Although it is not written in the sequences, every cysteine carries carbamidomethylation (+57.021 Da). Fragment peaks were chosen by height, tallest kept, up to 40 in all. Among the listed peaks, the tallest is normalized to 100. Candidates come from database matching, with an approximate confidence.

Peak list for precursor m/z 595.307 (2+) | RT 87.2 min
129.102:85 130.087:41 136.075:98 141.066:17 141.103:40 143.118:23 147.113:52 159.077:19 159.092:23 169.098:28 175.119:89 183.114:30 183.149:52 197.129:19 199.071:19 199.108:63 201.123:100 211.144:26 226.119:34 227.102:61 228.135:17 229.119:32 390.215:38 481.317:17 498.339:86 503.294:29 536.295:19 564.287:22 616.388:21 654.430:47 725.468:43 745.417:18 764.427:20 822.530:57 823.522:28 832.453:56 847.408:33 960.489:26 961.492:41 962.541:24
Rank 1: DLESELIGSAR 0.99
PTMs: none | Chemical formula: C49H84N14O20 | Calculated mass: 1188.5986 Da | Backbone bonds with an ion: 7 of 10 | Order not shown by the fragments: D1-L2, G8-A10
Peaks accounted for: 175.119 y(1) | 201.123 a(2) | 229.119 b(2) | 390.215 y(4) | 503.294 y(5) | 616.388 y(6) | 745.417 y(7) | 832.453 y(8) | 961.492 y(9)
Probably mixed in: LNAQHPDALPAGVPIIR/3 at m/z 594.67, with 228.135 b(2) | 498.339 y(4) | 564.287 b(5) | 654.430 y(6) | 725.468 y(7) | 847.408 b(8) | 960.489 b(9)

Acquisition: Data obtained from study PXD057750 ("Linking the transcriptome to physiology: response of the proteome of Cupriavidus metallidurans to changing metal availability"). The biological material was derived from Cupriavidus metallidurans CH34. Conditions of this sample: medium: Tris-buffered mineral salt medium with sodium gluconate. Protein digestion was performed with trypsin. Mass spectrometer Orbitrap Exploris 480, fragmentation HCD.